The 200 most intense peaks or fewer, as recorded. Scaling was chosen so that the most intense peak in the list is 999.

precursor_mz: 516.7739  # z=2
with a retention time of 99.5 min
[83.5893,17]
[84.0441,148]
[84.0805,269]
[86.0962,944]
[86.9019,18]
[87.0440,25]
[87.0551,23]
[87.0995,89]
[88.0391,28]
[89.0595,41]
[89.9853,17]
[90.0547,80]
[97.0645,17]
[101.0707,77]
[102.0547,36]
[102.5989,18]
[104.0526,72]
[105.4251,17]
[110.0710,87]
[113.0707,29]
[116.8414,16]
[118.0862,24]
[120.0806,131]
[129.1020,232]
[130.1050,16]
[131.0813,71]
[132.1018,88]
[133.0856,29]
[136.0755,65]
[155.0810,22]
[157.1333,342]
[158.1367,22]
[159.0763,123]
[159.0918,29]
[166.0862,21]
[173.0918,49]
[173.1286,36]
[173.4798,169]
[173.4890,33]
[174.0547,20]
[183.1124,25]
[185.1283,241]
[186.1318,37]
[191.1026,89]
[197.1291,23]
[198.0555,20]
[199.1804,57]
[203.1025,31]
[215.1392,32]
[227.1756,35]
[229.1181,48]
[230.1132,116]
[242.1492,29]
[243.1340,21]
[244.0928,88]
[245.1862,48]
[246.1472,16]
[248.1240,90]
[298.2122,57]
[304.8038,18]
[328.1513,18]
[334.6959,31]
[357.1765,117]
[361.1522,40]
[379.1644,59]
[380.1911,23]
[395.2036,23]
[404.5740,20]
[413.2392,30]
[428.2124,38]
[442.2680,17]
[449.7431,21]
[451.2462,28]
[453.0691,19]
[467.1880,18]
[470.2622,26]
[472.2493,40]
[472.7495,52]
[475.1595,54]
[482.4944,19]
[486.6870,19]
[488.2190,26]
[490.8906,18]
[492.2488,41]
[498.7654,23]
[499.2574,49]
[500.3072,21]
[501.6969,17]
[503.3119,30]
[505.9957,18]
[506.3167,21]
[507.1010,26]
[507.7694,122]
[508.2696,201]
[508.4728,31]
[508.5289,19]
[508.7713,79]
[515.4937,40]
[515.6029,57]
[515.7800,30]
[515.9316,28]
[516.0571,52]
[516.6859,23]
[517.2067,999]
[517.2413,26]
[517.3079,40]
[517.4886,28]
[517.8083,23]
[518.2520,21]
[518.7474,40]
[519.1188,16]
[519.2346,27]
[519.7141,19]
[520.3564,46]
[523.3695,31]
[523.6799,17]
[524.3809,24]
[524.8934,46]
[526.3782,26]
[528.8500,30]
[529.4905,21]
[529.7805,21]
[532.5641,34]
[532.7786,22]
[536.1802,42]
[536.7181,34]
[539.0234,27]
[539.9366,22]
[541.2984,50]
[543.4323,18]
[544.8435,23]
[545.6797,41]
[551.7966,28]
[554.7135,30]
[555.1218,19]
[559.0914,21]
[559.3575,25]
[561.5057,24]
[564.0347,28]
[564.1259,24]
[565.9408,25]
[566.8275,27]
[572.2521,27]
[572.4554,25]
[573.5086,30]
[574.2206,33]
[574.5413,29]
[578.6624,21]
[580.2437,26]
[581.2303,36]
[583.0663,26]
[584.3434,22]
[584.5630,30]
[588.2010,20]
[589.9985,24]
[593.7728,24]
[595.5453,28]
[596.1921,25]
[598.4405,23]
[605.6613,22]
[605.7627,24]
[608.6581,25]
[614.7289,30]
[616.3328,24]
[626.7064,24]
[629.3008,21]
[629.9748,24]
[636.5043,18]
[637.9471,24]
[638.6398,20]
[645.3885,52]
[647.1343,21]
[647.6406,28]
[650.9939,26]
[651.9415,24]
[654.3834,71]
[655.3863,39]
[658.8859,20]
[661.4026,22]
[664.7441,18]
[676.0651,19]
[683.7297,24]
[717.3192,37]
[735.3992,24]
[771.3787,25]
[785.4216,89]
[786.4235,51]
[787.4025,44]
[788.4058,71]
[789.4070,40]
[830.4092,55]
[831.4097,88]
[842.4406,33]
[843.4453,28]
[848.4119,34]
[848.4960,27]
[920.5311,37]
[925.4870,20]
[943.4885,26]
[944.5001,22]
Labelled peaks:
90.05 y1
191.10 y2
248.12 y3
379.16 y4
492.25 y5
848.41 y8
185.13 b2
298.21 b3
413.24 b4
541.30 b5
654.38 b6
785.42 b7
842.44 b8
943.49 b9
173.09 y2-H2O
230.11 y3-H2O
361.15 y4-H2O
717.32 y7-H2O
830.41 y8-H2O
925.49 b9-H2O
157.13 a2
507.77 parent-H2O++
131.08 int(GT-CO)
159.08 int(GT)
199.18 int(LL-CO)
227.18 int(LL)
229.12 int(LD)
242.15 int(QL)
244.09 int(DQ)
357.18 int(LDQ)
470.26 int(LLDQ)
488.22 int(DQLM)
84.04 immonium Q-NH3
86.10 immonium L/I
88.04 immonium D
101.07 immonium Q
104.05 immonium M
158.14 a2 13C
186.13 b2 13C
655.39 b6 13C
786.42 b7 13C
843.45 b8 13C
944.50 b9 13C
Plausible peptides:
1. ALLDQLMGTA, probability 99%
Intensity explained: 38%
Bonds covered: 8 of 9
Protein: Putative RNA-binding protein Luc7-like 1 (LUC7L, Q9NQ29)
Neutral mass: 1031.533 Da
Order not fixed by the main ion series: A1-L2

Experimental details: Organism: Homo sapiens. Conditions of this sample: run type: fraction series; strain: SK-N-MC expressing HLA-A*02:01; material: cells; health: Ewing sarcoma; treatment: interferon gamma; dose: 100 IU/mL; time: 24 h; extract: HLA class I peptides (bb7.2 immunoprecipitation); fraction: 8. The peptides were analyzed without enzymatic digestion. These are HCD spectra acquired on Orbitrap Fusion.